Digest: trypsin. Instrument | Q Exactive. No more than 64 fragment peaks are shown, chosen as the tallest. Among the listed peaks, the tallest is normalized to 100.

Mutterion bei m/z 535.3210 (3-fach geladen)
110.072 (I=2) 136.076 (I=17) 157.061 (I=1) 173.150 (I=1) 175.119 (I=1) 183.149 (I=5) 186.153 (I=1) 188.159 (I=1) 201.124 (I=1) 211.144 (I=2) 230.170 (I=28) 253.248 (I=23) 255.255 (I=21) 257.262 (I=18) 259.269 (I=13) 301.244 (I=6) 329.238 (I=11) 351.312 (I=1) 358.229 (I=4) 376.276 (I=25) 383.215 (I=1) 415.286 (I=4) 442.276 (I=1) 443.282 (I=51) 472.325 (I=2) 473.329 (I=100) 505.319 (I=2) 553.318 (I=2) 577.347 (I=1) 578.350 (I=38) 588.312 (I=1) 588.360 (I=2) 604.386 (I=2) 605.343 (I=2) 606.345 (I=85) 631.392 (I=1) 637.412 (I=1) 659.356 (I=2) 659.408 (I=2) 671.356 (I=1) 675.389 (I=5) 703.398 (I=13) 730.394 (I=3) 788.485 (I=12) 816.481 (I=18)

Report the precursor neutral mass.
1602.941 Da, obtained as 3 × (m/z − 1.00728).

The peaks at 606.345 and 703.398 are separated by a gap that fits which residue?
The peaks are 97.053 apart, matching proline (P) with residue mass 97.053.

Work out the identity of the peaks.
[(376.276, "y(1)"), (473.329, "y(2)"), (588.360, "y(3)"), (675.389, "y(4)"), (329.238, "b(1)"), (443.282, "b(2)"), (606.345, "b(3)"), (703.398, "b(4)"), (816.481, "b(5)"), (442.276, "y(6)-18^2"), (301.244, "a(1)"), (415.286, "a(2)"), (578.350, "a(3)"), (788.485, "a(5)"), (183.149, "int. PI-28"), (201.124, "int. IS"), (211.144, "int. PI"), (136.076, "Imm-Y"), (230.170, "cleaved tag")]

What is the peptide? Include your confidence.
[TMT6plex]-VNYPIISDPK[TMT6plex]
How sure: high
Alternative assignments: none found

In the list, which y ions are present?
y1, y2, y3 and y4.

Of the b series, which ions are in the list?
b1, b2, b3, b4 and b5.

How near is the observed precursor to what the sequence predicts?
From the calculated m/z, 535.3202, an error of +1.5 ppm follows.